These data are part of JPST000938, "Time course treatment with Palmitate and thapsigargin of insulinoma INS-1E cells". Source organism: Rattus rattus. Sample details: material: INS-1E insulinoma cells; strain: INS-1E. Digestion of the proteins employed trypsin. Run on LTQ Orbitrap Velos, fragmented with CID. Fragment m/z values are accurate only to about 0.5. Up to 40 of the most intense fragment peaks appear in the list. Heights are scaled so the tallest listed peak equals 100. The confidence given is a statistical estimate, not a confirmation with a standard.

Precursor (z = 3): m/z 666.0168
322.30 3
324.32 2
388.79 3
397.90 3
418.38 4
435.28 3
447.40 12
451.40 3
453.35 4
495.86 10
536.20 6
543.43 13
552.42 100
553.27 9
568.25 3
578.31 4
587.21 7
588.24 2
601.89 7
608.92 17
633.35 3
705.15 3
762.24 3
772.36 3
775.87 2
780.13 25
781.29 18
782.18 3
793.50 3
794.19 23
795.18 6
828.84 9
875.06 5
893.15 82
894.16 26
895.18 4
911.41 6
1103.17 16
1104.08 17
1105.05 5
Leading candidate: [iTRAQ8plex]-LC[Carbamidomethyl]SEVPILEDTLM[Oxidation]R
Confidence in the match: 0.99
Next best: nothing close
Calculated monoisotopic mass: 1995.0324 Da | Mass error: -1.9 ppm | Bonds covered: 7 of 13 | Order not shown by the fragments: L1-C2, S3-E4, V5-P6, E9-D10, T11-M13
Labelled peaks:
y(7)(2+) 447.40
b(6)(2+) 495.86
y(4) 536.20
y(9)(2+) or b(7)(2+) 552.42
b(2) 578.31
y(10)(2+) 601.89
b(8)(2+) 608.92
y(6)-H2O 762.24
b(11)-H2O(2+) 772.36
y(6) 780.13
b(4) 794.19
b(4)+i 795.18
b(12)-H2O(2+) 828.84
y(7) or b(5) 893.15
b(13)(2+) 911.41
y(9) or b(7) 1103.17